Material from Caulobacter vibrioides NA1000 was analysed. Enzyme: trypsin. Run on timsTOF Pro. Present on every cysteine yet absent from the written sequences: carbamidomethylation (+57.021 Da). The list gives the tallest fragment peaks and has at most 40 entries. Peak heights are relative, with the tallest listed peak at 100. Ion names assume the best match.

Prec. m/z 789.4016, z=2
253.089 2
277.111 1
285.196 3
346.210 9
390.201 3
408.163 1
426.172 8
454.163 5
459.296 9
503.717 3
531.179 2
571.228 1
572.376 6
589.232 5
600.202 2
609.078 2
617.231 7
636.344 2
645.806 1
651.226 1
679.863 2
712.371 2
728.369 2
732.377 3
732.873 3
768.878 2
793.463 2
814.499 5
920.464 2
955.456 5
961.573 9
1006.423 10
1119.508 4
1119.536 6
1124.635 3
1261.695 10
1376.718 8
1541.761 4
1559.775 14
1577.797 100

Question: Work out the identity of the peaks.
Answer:
m/z 1577.797: precursor
m/z 1261.695: y11
m/z 1006.423: b8
m/z 961.573: y9
m/z 459.296: y5
m/z 346.210: y4
m/z 1376.718: y12
m/z 426.172: a4
m/z 617.231: b5
m/z 572.376: y6
m/z 454.163: b4
m/z 589.232: a5
m/z 814.499: y8
m/z 1119.508: b9
m/z 1124.635: y10
m/z 732.873: y13^2 isotope
m/z 732.377: y13^2
m/z 390.201: int FEL
m/z 503.717: b8^2
m/z 600.202: b5-17
m/z 679.863: y12-18^2

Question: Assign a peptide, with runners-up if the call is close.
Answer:
- NSDHYFELLLGAAK: 0.99

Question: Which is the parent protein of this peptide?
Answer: 3-methylmercaptopropionyl-CoA ligase (CCNA_01017, A0A0H3C6Y6), residues 70 to 83.

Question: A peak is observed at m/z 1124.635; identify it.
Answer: m/z 1124.635 corresponds to y10, i.e. the last 10 residues (YFELLLGAAK), charge 1+.

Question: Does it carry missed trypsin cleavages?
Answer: None.

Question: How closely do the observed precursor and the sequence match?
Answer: Calculated m/z 789.4016 implies an error of +0.1 ppm.